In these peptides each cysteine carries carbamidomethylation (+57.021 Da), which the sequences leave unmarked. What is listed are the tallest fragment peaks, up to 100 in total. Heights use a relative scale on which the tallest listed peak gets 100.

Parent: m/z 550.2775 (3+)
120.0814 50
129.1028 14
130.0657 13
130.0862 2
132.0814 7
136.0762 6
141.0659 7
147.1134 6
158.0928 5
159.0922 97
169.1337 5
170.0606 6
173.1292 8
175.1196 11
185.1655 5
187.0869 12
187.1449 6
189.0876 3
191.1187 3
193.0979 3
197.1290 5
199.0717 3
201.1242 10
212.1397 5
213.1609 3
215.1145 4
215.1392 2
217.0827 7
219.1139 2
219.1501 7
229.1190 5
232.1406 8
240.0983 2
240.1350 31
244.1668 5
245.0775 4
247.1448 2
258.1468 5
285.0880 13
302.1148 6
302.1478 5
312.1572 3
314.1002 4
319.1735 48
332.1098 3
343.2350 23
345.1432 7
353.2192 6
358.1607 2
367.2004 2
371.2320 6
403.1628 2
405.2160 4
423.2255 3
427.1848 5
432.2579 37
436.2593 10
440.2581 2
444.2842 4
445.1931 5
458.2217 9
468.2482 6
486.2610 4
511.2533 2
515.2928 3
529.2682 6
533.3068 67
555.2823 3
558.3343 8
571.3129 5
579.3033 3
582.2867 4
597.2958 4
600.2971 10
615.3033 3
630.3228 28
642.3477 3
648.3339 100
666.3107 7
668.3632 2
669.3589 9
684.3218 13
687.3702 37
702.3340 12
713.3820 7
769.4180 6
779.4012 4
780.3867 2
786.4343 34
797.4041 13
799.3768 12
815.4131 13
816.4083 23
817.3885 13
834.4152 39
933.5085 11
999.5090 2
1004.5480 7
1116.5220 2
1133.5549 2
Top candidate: EKIDESLWDTLSGR
Estimated confidence: confident
Other candidates: nothing close
Formula: C71H113N19O26
Calculated mass: 1647.8104 Da
Error: +0.2 ppm
Cleavages seen: 12 of 13
Order taken from the database: E1-K2
Peak assignments: 158.0928: y1-NH3, 159.0922: W immonium, 173.1292: int SL-CO, 175.1196: y1, 187.1449: int TL-CO, 189.0876: int ES-CO, 197.1290: int TL-H2O, 199.0717: int ES-H2O, 201.1242: int SL, 215.1145: y2-NH3, 215.1392: int TL, 217.0827: int ES, 229.1190: int ID, 232.1406: y2, 240.1350: b2-H2O, 245.0775: int DE, 258.1468: b2, 302.1148: int WD, 302.1478: y3-NH3, 314.1002: int DES-H2O, 319.1735: y3, 332.1098: int DES, 343.2350: a3, 353.2192: b3-H2O, 358.1607: int IDE, 371.2320: b3, 403.1628: int WDT, 432.2579: y4, 445.1931: int IDES, 468.2482: b4-H2O, 486.2610: b4, 515.2928: y5-H2O, 533.3068: y5, 582.2867: y10++, 597.2958: b5-H2O, 615.3033: b5, 630.3228: y6-H2O, 648.3339: y6, 684.3218: b6-H2O, 702.3340: b6, 797.4041: b7-H2O, 815.4131: b7, 816.4083: y7-H2O, 817.3885: y7-NH3, 834.4152: y7, 1116.5220: b9

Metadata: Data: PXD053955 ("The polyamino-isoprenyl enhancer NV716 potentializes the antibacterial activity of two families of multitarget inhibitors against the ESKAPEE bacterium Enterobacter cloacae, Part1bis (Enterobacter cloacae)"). The biological source of the sample is Enterobacter cloacae. Enzyme: trypsin. These spectra were measured on Q Exactive Plus. Multiply charged fragments may be listed at their singly charged m/z, since the data were charge-deconvoluted.